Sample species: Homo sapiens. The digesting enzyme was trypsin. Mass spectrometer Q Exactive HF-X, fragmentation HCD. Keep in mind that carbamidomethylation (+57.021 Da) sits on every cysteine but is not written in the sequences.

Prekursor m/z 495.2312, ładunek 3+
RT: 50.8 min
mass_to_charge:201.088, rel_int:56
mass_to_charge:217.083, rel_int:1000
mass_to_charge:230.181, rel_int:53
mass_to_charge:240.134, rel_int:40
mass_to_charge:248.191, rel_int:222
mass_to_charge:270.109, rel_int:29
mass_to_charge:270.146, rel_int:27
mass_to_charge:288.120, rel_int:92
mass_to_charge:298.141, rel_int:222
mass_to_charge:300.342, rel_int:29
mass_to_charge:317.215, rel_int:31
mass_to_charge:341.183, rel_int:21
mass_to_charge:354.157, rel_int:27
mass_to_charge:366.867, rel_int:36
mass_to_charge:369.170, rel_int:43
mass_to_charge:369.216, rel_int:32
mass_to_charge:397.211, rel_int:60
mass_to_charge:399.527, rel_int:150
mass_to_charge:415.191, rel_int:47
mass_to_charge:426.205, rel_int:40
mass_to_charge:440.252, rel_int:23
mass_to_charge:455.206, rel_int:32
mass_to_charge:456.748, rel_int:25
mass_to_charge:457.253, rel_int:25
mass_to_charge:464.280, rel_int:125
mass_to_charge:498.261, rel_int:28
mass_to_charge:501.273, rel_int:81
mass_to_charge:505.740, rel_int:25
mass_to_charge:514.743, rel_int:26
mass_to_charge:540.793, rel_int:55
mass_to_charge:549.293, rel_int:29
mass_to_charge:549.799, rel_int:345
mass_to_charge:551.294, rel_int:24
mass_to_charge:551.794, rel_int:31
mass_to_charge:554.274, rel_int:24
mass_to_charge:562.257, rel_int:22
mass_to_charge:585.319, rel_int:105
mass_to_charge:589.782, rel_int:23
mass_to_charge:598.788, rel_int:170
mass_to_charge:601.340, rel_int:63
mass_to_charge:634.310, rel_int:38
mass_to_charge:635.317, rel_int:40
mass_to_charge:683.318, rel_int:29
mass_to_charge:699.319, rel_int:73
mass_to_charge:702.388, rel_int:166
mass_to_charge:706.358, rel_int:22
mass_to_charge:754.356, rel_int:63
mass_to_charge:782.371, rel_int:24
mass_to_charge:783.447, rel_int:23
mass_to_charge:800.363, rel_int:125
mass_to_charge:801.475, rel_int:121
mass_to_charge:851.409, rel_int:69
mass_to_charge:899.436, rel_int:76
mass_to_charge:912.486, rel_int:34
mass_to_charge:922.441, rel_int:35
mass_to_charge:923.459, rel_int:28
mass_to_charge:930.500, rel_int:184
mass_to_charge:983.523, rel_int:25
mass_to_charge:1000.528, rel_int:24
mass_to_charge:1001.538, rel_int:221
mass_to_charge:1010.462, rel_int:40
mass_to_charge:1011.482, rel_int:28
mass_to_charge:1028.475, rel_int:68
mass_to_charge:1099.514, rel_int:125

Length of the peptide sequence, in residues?
Number of residues: 13.

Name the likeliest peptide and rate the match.
SEAPAEVTHFS(ph)PK(+4) (99%)

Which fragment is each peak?
201.09 [int. EA] | 217.08 [b2] | 230.18 [y2-H2O] | 240.13 [int. APA] | 248.19 [y2] | 270.11 [b3-H2O] | 288.12 [b3] | 298.14 [int. EAP] | 317.22 [y3-H3PO4] | 397.21 [int. PAEV] | 399.53 [y10+++] | 415.19 [y3] | 464.28 [y4-H3PO4] | 498.26 [int. PAEVT] | 501.27 [y9-H3PO4++] | 505.74 [y8-H2O++] | 514.74 [y8++] | 549.80 [y10-H3PO4++] | 562.26 [y4] | 585.32 [y11-H3PO4++] | 589.78 [y10-H2O++] | 598.79 [y10++] | 601.34 [y5-H3PO4] | 634.31 [y11++] | 635.32 [int. PAEVTH] | 699.32 [y5] | 702.39 [y6-H3PO4] | 800.36 [y6] | 899.44 [y7] | 930.50 [y8-H3PO4] | 1001.54 [y9-H3PO4] | 1010.46 [y8-H2O] | 1028.48 [y8] | 1099.51 [y9]